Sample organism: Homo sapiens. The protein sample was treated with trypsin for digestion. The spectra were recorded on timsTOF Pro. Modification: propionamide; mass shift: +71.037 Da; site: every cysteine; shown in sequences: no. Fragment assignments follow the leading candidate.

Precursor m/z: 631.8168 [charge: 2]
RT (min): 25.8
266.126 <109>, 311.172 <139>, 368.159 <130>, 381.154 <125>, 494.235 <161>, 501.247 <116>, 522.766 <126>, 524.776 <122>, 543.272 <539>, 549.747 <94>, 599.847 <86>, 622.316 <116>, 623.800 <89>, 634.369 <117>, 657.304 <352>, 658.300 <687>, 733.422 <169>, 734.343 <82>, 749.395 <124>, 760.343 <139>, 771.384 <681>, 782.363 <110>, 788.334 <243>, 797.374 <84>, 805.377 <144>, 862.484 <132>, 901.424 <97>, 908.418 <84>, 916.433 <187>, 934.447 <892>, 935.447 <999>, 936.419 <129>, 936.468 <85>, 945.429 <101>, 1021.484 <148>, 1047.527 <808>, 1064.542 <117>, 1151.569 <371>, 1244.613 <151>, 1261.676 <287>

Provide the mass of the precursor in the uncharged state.
The m/z less the proton mass (1.00728), all multiplied by 2, is 1261.619 Da.

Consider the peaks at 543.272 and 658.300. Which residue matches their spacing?
A residue mass of 115.027, that of aspartate (D), matches the observed gap of 115.028.

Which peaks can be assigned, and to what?
y4 543.272, y5 658.300, y6 771.384, y7 934.447, y8 1047.527, y7-H2O 916.433, b3-H2O 311.172, HQ internal 266.126, DHQ internal 381.154, LDHQ internal 494.235, y7 isotope 935.447

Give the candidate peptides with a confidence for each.
NTIYLDHQMK (confidence 0.99)

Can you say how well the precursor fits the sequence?
The m/z should be 631.8135 in theory, so the error is +5.2 ppm.